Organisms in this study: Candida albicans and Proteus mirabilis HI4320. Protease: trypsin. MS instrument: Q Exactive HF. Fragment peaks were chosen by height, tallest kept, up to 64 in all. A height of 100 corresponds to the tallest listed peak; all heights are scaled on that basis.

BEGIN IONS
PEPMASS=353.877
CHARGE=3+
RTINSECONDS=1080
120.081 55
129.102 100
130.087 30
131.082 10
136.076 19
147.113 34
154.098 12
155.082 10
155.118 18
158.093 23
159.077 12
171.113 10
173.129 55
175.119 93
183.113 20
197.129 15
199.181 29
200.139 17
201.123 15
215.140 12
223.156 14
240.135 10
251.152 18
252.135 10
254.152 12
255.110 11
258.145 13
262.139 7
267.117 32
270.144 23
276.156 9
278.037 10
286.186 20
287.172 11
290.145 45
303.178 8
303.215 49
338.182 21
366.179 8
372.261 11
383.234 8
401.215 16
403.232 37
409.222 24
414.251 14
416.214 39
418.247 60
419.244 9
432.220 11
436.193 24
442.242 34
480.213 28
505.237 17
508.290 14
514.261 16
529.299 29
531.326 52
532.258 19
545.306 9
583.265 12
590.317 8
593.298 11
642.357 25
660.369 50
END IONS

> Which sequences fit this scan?
KASIEIDRK
ID confidence: 99%

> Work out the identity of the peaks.
129.10 y1-H2O, 130.09 y1-NH3, 147.11 y1, 183.11 b2-NH3, 200.14 b2, 270.14 b3-NH3, 286.19 y2-NH3, 287.17 b3, 303.22 y2, 383.23 b4-NH3, 401.22 y3-NH3, 514.26 internal-EIDR, 529.30 b5, 531.33 y4, 642.36 y5-H2O, 660.37 y5